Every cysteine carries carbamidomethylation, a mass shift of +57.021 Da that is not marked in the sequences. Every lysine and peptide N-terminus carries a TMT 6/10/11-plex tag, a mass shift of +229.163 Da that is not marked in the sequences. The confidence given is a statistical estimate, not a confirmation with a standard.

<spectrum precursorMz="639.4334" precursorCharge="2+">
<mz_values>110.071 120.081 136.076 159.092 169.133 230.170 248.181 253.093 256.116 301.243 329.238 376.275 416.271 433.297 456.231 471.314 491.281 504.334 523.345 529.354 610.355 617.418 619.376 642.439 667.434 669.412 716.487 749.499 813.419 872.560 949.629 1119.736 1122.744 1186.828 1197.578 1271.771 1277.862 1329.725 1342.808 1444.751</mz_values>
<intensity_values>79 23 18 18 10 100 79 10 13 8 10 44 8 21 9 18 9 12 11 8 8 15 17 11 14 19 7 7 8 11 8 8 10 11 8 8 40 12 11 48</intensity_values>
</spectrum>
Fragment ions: 376.28 = y1; 523.35 = y2; 949.63 = y6; 329.24 = b1; 416.27 = b2; 529.35 = b3; 642.44 = b4; 301.24 = a1; 1277.86 = precursor; 120.08 = imm(F); 230.17 = intact tag
Sequence: VSILLFK
Assignment confidence: highly likely, 85%
Competing matches: VSLLIFK (less likely, 15%)
Formula: C57[13C]8H110N10[15N]2O13
Mass error: -0.2 ppm
Backbone bonds with an ion: 6 of 6
Residues the ladder does not order: none

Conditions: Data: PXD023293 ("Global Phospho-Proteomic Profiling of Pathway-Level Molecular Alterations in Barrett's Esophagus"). The biological material was derived from Homo sapiens. Proteolysis was carried out with trypsin. Spectrometer: Q Exactive HF-X. These are deconvoluted peaks, so an ion of higher charge, the precursor included, can appear at its 1+ m/z.